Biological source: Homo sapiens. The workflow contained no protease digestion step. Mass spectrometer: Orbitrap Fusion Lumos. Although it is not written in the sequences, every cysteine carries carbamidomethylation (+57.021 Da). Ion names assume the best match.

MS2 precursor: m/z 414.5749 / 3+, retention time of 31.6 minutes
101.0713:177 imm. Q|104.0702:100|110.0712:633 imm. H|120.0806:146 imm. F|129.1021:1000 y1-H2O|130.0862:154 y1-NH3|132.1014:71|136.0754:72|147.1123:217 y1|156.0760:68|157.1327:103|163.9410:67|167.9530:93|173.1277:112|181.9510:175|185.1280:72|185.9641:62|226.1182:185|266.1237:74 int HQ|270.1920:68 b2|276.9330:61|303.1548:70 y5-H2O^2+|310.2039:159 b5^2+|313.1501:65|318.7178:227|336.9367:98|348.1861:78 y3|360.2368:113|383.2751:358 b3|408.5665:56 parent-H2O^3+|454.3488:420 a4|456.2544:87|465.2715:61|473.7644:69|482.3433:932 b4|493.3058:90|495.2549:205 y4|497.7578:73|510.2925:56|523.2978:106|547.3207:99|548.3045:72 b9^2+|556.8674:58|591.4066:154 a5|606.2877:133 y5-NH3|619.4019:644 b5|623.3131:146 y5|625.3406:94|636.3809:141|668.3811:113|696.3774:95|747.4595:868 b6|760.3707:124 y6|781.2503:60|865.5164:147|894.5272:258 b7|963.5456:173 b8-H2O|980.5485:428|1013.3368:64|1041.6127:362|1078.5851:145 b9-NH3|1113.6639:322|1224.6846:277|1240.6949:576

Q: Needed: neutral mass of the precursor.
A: 1240.703 Da, where the mass equals 3 times (m/z − 1.00728).

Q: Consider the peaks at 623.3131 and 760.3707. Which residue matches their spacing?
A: A gap of 137.0576 fits histidine (H), residue mass 137.0589.

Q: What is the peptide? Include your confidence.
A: RLLVHQFSNK
Assignment confidence: high, 99%
Close rivals: n/a

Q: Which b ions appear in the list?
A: b2, b3, b4, b5, b6, b7 and b9.

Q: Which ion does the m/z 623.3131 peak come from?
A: mz=623.3131; ion=y5; description=the last 5 residues (QFSNK), charge 1+

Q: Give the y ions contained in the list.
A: y1, y3, y4, y5 and y6.

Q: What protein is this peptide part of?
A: Nipped-B-like protein (NIPBL, Q6KC79), residues 1590 to 1599.